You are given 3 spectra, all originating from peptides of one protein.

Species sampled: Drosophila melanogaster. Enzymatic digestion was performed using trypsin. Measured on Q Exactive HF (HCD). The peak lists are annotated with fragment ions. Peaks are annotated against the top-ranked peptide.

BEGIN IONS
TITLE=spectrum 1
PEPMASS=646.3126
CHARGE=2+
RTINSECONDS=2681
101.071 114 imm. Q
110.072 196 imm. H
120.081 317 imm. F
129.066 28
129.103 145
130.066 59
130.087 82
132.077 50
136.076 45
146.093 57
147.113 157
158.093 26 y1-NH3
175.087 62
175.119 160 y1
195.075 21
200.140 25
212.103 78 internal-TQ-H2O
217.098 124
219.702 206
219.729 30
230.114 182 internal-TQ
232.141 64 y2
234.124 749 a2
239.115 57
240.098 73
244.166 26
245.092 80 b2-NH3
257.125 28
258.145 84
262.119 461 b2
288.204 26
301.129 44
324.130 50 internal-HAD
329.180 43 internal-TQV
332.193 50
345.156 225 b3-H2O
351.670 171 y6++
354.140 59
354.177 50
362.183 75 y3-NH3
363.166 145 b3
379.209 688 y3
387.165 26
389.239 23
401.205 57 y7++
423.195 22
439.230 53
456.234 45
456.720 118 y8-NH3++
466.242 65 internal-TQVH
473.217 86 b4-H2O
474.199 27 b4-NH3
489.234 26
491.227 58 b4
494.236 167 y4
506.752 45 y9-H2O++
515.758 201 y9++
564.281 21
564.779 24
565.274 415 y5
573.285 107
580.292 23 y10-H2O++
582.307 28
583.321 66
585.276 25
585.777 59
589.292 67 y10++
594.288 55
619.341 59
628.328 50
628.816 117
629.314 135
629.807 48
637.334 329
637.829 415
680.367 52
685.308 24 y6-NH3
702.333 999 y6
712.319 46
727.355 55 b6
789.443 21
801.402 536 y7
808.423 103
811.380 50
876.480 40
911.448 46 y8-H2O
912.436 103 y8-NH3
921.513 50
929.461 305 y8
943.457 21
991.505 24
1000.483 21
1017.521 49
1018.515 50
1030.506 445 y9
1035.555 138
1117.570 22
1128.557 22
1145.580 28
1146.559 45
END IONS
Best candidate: NFTQVHADFGR
Reliability: almost certain, 99%

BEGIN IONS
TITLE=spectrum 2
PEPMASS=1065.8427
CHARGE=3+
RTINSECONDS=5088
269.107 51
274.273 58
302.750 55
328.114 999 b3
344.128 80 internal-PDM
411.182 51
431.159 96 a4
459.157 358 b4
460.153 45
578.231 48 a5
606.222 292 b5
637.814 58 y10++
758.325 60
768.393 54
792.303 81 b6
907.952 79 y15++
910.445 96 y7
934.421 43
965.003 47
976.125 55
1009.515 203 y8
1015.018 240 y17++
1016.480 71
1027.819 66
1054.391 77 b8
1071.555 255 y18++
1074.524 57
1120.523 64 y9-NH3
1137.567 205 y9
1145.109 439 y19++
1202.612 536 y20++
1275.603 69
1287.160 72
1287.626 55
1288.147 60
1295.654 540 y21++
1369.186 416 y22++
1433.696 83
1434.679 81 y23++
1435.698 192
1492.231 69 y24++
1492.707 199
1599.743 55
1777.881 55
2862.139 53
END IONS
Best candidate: DPDMFWDFLTLRPESAHQVC[Carbamidomethyl]ILFSDR
Reliability: almost certain, 99%

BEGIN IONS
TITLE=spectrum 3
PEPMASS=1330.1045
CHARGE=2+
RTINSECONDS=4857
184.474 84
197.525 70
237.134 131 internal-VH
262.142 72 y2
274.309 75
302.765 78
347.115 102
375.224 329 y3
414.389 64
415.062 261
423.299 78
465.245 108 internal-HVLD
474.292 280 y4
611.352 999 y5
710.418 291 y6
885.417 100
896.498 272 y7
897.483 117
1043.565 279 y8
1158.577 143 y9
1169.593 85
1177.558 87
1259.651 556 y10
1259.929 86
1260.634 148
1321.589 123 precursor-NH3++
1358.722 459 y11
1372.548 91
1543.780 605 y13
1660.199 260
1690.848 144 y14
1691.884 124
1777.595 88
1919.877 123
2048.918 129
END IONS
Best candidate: YSSGDTEDNFGQVTDFWVHVLDK
Reliability: almost certain, 99%

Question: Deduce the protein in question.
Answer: Catalase (Cat, P17336).

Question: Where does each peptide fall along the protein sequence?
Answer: DPDMFWDFLTLRPESAHQVCILFSDR (176-201), YSSGDTEDNFGQVTDFWVHVLDK (432-454), NFTQVHADFGR (482-492).

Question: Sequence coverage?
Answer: Sequence coverage: 60/506 residues, 12%.